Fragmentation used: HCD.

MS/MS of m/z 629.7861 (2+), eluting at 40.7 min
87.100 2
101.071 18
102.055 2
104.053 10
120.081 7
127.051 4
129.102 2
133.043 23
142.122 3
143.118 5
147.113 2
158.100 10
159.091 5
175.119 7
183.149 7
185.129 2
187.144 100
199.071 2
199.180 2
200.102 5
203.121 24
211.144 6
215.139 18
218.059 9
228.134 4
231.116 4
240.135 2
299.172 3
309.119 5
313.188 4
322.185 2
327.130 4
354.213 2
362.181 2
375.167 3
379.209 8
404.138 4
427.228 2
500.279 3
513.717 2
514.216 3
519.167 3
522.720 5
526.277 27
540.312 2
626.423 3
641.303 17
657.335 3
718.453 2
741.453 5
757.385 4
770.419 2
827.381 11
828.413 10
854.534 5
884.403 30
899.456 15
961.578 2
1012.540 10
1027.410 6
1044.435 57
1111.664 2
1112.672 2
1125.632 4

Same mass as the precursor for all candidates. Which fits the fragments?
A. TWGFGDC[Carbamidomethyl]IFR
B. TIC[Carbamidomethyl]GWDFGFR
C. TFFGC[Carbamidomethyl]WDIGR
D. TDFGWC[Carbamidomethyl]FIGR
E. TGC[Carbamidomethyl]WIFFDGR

B
The b and y ions that match come to 2 for A, 11 for B, 1 for C, 1 for D and 2 for E.

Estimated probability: 0.99
Explained peaks:
y1 175.119
y2 322.185
y3 379.209
y4 526.277
y5 641.303
y6 827.381
y7 884.403
y8 1044.435
y8++ 522.720
b2 215.139
b3 375.167
y3-NH3 362.181
y8-NH3 1027.410
y8-H2O++ 513.717
a2 187.144
int C[Carbamidomethyl]G 218.059
int C[Carbamidomethyl]GW 404.138
int C[Carbamidomethyl]GWD 519.167
Imm-F 120.081
Imm-C(cam) 133.043
Imm-W 159.091
y8-H2O++ 13C 514.216